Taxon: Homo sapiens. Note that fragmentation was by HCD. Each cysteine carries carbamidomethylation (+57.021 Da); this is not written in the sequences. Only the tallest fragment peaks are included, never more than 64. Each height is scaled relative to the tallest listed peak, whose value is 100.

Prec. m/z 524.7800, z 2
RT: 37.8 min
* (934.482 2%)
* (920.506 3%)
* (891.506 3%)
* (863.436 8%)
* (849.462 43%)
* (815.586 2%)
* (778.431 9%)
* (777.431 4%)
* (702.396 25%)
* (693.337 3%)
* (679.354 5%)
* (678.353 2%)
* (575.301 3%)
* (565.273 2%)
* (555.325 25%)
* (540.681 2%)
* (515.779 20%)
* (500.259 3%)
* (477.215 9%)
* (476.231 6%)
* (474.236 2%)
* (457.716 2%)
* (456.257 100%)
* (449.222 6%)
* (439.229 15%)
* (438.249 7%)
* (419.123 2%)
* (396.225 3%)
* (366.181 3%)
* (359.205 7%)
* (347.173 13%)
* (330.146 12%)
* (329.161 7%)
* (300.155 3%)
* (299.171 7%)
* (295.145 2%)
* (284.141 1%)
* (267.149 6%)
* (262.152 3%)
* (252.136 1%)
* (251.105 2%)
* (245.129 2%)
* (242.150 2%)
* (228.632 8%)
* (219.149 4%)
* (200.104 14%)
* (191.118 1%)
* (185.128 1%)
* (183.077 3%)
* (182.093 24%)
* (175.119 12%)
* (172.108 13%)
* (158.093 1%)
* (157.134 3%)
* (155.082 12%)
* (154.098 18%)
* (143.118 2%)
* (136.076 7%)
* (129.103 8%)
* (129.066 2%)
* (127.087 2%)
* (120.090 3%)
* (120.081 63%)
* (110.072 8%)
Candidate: QAFFVPPSR, 0.99
Modified residues: none | Theoretical neutral mass: 1047.5502 Da | Mass error: -4.5 ppm | Explained intensity: 75% | Backbone bonds with an ion: 8 of 8 | Protein match: NAD-capped RNA hydrolase NUDT12 (NUDT12, Q9BQG2) | Taxon: Homo sapiens | Observed mass: 1047.545 Da
Ion assignments: 456.257 -> y4, 120.081 -> imm(F), 849.462 -> y7, 702.396 -> y6, 555.325 -> y5, 182.093 -> b2-18, 515.779 -> parent-18^2+, 439.229 -> y4-17, 200.104 -> b2, 172.108 -> a2, 347.173 -> b3, 175.119 -> y1, 330.146 -> b3-17, 477.215 -> b4-17, 228.632 -> y4^2+, 359.205 -> y3, 438.249 -> y4-18, 329.161 -> b3-18, 476.231 -> b4-18, 267.149 -> internal FF-28, 920.506 -> y8, 366.181 -> internal AFF, 575.301 -> b5-18, 262.152 -> y2, 183.077 -> b2-17, 295.145 -> internal FF, 245.129 -> y2-17, 158.093 -> y1-17